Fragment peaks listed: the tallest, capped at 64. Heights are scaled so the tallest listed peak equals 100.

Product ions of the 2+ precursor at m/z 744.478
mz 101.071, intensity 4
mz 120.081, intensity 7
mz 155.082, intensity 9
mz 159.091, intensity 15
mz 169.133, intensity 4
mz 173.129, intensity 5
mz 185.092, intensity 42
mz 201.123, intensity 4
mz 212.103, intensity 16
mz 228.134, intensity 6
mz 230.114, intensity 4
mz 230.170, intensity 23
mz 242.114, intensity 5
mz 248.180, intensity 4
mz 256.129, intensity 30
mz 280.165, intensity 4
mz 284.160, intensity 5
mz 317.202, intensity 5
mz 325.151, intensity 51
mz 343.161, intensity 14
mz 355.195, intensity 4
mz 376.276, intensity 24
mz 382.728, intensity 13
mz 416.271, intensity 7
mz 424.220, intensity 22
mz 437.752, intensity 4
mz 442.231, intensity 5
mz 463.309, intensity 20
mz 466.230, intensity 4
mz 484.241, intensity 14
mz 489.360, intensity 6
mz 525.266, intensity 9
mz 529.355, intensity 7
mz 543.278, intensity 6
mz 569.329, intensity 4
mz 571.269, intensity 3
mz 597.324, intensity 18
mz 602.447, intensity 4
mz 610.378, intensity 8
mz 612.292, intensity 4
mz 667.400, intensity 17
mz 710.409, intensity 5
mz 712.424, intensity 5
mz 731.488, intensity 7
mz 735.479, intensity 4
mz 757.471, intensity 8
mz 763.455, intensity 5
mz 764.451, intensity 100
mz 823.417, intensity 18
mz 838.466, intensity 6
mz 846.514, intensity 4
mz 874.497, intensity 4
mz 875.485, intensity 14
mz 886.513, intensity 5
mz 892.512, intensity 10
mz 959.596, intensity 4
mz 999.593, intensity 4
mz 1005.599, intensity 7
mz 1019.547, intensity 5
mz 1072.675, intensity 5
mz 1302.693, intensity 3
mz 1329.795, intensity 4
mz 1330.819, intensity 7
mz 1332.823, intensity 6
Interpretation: (+229.16)-SVLLDEILK(+229.16) (0.90)
Modifications: a TMT 6/10/11-plex tag on the N-terminus and a TMT 6/10/11-plex tag on K9
Molecular formula: C63[13C]8H124N12[15N]2O19
Calculated mass: 1486.9376 Da
Cleavages seen: 8 of 8
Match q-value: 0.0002
Measured neutral mass: 1486.941 Da
Order not shown by the fragments: none
Annotation: 230.170 (whole tag) | 317.202 (b1) | 376.276 (y1) | 416.271 (b2) | 489.360 (y2) | 529.355 (b3) | 602.447 (y3) | 731.488 (y4) | 735.479 (p-H2O++) | 757.471 (b5) | 846.514 (y5) | 886.513 (b6) | 959.596 (y6) | 999.593 (b7) | 1072.675 (y7)

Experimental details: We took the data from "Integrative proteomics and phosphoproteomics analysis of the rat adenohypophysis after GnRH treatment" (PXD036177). The analysed material came from Rattus norvegicus. Proteolytic enzyme: trypsin. Instrument: Q Exactive HF (fragmentation by HCD).